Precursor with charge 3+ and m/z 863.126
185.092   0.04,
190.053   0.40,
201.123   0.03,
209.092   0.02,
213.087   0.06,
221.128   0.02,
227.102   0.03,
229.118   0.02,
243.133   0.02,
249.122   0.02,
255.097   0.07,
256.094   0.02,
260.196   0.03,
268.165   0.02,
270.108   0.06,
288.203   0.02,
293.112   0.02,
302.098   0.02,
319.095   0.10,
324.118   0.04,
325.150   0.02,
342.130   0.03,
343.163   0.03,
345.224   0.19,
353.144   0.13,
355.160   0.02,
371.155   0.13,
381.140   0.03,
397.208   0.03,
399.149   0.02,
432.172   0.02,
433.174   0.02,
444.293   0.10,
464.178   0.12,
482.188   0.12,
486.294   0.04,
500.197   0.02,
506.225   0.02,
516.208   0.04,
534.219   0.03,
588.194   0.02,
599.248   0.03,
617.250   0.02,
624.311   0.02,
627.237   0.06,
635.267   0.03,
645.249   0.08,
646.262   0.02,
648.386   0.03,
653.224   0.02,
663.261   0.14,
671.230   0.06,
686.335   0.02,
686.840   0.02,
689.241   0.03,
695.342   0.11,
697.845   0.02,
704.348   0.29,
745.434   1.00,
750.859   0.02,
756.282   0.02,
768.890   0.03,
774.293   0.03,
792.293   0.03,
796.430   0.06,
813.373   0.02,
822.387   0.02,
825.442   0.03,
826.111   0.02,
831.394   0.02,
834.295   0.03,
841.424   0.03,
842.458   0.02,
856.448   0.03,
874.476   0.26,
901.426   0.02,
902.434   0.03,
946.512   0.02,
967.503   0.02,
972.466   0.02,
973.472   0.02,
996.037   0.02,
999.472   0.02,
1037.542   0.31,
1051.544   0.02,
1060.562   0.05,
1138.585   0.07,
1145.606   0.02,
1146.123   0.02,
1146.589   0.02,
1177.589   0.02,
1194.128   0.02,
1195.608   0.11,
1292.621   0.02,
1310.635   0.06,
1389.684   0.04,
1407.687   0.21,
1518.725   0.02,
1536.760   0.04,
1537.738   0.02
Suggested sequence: [Acetyl]-ASPGIEVELLGKGHSDLGEVAPEIK
ID confidence: 90%
Could also be: nothing close
PTMs: acetylation on the N-terminus | Monoisotopic mass: 2586.3541 Da | Share of listed intensity explained: 6% | Bonds covered: 11 of 24 | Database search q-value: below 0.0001 | Protein: Up-regulator of cell proliferation (URGCP, Q8TCY9) | Protein positions: 2-26 | Precursor neutral mass: 2586.356 Da
Fragment annotation: {"y2": 260.196, "y4": 486.294, "y8": 842.458, "y15^2": 768.890, "y16^2": 825.442, "y18^2": 946.512, "y19^2": 996.037, "y20^2": 1060.562, "y22^2": 1145.606, "y23^2": 1194.128, "y23^3": 796.430, "b4": 355.160, "b21^2": 1051.544}

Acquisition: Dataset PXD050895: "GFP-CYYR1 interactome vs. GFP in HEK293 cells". The biological material was derived from Homo sapiens. Sample details: strain: HEK293; material: cell lysate; extract: GFP-Trap affinity pull-down. The protease here was trypsin. The peptide ions were fragmented by HCD; the mass spectrometer was Q Exactive HF-X.